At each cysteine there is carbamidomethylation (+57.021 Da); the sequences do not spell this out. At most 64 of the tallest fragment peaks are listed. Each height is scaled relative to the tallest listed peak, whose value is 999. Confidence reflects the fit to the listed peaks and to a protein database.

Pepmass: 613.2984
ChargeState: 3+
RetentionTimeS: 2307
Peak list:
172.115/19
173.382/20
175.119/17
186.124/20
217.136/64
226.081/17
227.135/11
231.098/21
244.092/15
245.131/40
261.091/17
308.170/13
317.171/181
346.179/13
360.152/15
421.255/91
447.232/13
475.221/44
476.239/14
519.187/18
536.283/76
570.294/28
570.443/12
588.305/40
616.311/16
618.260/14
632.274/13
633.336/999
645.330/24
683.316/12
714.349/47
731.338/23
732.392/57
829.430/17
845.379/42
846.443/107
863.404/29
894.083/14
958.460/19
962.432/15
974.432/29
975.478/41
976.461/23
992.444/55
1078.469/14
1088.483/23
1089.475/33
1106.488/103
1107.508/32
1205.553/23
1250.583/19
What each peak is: {"y1": 175.119, "a2": 217.136, "EN-H2O internal": 226.081, "TE internal": 231.098, "EN internal": 244.092, "b2": 245.131, "ME internal": 261.091, "y5 2+": 317.171, "b3": 346.179, "PDF internal": 360.152, "y3": 421.255, "b4": 475.221, "y4": 536.283, "b5-H2O": 570.294, "b5": 588.305, "y5-NH3": 616.311, "y5": 633.336, "b6": 645.330, "b7-H2O": 714.349, "b8-H2O": 845.379, "y7": 846.443, "b8": 863.404, "y8-NH3": 958.460, "b9-H2O": 974.432, "y8": 975.478, "b9": 992.444, "b10-H2O": 1088.483, "b10": 1106.488, "b11": 1205.553, "y11": 1250.583}
Peptide call: MLTEIGSMENVPDFVR
Probability: 0.99
Modifications: none | Molecular formula: C79H128N20O26S2 | Theoretical neutral mass: 1836.8750 Da | Error: -0.9 ppm | Intensity explained: 85% | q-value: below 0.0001 | Organism: Ferrimicrobium acidiphilum | Observed mass: 1836.873 Da | Stretches of unproven order: M1-L2, S7-M8, F14-V15

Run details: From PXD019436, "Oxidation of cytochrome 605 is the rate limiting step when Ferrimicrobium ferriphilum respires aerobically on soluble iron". The sample was sourced from Ferrimicrobium acidiphilum DSM 19497. Experimental condition: strain: DSM 19497; material: cells. Proteins were proteolysed with trypsin. Spectra were acquired by HCD fragmentation; the instrument was Orbitrap Fusion.